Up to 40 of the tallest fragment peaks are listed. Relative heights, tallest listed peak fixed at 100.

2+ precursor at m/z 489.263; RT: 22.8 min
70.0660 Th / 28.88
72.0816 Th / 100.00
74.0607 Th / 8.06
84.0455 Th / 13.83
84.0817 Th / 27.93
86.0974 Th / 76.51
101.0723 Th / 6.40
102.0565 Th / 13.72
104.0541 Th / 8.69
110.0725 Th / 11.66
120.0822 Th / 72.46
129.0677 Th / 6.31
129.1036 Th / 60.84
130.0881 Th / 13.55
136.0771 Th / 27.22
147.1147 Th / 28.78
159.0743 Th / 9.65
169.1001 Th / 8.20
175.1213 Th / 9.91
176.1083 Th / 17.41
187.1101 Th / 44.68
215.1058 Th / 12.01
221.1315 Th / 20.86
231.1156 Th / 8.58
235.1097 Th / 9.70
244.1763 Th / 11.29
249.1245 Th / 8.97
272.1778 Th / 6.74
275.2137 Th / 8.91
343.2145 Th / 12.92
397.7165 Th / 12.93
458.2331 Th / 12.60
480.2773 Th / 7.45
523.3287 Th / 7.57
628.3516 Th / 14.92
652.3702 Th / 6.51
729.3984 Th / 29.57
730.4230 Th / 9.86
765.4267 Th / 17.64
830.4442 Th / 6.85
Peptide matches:
- FTTGLDAPR 0.99
Mods: none
Explained intensity: 39%
Cleavages seen: 7 of 8
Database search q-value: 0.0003
Protein match: Tenascin (TNC, P24821)
Position in protein: 889-897
Organism: Homo sapiens
Termini: one end was not made by the enzyme
Order not shown by the fragments: G4-L5
What each peak is:
| m/z | ion |
|---|---|
| 70.0660 | imm P |
| 74.0607 | imm T |
| 86.0974 | imm L/I |
| 120.0822 | imm F |
| 175.1213 | y1 |
| 221.1315 | a2 |
| 231.1156 | b2-H2O |
| 249.1245 | b2 |
| 272.1778 | y2 |
| 343.2145 | y3 |
| 458.2331 | y4 |
| 628.3516 | y6 |
| 729.3984 | y7 |
| 830.4442 | y8 |

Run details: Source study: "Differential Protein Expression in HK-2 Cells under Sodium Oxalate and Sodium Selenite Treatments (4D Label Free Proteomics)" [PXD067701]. Sample source (organism): Homo sapiens. Sample details: strain: HK-2; material: cells. Proteolysis was carried out with trypsin. The spectra come from Q Exactive, and fragmentation was by HCD.